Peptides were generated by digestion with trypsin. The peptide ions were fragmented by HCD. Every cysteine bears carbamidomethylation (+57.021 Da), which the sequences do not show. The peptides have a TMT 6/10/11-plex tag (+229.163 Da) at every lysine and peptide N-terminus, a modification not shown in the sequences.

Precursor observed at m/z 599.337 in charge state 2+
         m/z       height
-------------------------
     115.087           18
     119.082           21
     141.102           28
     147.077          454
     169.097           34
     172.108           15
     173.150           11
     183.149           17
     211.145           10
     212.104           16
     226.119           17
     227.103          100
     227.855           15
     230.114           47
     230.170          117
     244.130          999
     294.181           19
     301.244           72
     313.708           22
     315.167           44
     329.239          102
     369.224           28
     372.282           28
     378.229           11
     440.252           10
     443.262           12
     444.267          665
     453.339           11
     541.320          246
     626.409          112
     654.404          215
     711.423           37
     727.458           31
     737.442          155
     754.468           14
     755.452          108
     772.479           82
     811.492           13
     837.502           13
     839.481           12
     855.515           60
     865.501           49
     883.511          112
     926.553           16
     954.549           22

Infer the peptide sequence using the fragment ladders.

For the precursor at m/z 599.337 in charge state 2+, the neutral mass is 1196.659 Da.

y ladder (C-terminus first), start = water + proton (19.018):
y1 147.077: +128.059 = Q
y2 244.130: +97.053 = P
y3 315.167: +71.037 = A
Remaining mass between the last y ion and MH+: 882.50 = a gap, left open

Stepping through the b ions from the N-terminus, beginning from a proton (1.007):
b1 329.239: +328.232 = V with the terminal +229.16
b2 444.267: +115.028 = D
b3 541.320: +97.053 = P
b4 654.404: +113.084 = L/I
b5 755.452: +101.048 = T
b6 883.511: +128.059 = Q
b7 954.549: +71.038 = A
Delta mass, final b ion to full peptide (MH+ minus water): 225.11 = tentatively P + Q, order unknown

The matching sequence is VDPITQAPQ, which has a calculated mass of 1196.660 Da. Telling L from I takes more than these masses.

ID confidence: near certain
Annotated peaks:
m/z 147.077: y1 +Q
m/z 244.130: y2 +P
m/z 315.167: y3 +A
m/z 329.239: b1 +V
m/z 444.267: b2 +D
m/z 541.320: b3 +P
m/z 654.404: b4 +I
m/z 755.452: b5 +T
m/z 883.511: b6 +Q
m/z 954.549: b7 +A
m/z 226.119: y2-H2O
m/z 227.103: y2-NH3
m/z 737.442: b5-H2O
m/z 865.501: b6-H2O
m/z 301.244: a1
m/z 626.409: a4
m/z 727.458: a5
m/z 855.515: a6
m/z 926.553: a7
m/z 141.102: int. AP-CO
m/z 169.097: int. AP
m/z 183.149: int. PI-CO
m/z 211.145: int. PI
m/z 212.104: int. TQ-H2O
m/z 230.114: int. TQ
m/z 440.252: int. PITQ
m/z 230.170: tag ion